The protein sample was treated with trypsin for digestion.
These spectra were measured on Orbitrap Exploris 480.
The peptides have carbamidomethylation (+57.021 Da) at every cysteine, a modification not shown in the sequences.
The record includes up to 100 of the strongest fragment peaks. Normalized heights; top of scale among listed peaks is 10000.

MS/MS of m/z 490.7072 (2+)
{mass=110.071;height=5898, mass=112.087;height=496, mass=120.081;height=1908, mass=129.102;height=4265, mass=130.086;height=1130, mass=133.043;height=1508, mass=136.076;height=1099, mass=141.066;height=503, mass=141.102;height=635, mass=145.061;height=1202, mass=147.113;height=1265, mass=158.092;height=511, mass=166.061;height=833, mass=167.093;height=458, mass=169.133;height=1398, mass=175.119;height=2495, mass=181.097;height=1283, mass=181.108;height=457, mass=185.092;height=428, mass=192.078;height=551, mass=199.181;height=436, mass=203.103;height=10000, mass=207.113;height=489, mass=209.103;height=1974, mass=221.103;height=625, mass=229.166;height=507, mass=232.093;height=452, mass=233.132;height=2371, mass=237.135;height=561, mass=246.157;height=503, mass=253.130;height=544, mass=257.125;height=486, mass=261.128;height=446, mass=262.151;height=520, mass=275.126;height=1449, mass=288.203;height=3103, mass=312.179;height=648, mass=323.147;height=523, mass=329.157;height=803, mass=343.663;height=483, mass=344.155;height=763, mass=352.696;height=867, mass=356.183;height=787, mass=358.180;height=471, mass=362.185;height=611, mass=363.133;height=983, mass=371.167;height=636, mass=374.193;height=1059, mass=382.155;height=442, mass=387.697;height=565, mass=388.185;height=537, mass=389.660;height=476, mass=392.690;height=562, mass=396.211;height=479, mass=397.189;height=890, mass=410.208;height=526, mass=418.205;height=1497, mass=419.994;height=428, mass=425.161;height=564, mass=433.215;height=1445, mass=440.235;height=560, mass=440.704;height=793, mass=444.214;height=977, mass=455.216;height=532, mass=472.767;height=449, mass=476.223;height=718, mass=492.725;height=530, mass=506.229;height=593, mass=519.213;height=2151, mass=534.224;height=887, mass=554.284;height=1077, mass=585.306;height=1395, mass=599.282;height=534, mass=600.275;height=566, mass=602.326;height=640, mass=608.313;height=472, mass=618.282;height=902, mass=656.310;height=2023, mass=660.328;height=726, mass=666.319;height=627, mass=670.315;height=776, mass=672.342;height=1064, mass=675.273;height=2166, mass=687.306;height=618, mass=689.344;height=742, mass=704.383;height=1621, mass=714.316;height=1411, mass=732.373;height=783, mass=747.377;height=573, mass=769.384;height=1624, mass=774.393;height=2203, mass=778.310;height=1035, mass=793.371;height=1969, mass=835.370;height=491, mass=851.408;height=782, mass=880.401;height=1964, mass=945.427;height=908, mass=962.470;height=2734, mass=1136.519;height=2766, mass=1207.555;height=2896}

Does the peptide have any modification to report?
Modified: yes (oxidation on M1).

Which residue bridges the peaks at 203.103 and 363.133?
The residue mass of cysteine (C) with carbamidomethylation is 160.031, which matches the gap of 160.030.

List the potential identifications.
M[Oxidation]PHHVCPS
Certainty: 95%

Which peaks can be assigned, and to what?
203.103 y2, 363.133 y3, 382.155 b3, 519.213 b4, 618.282 b5, 778.310 b6, 389.660 b6 2+, 185.092 y2-H2O, 181.097 b2-CH4SO, 455.216 b4-CH4SO, 554.284 b5-CH4SO, 600.275 b5-H2O, 714.316 b6-CH4SO, 110.071 imm H, 133.043 imm C(cam)

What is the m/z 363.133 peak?
m/z: 363.133 | Ion: y3 | Description: the last 3 residues (CPS), charge 1+

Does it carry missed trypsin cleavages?
Missed cleavages: none.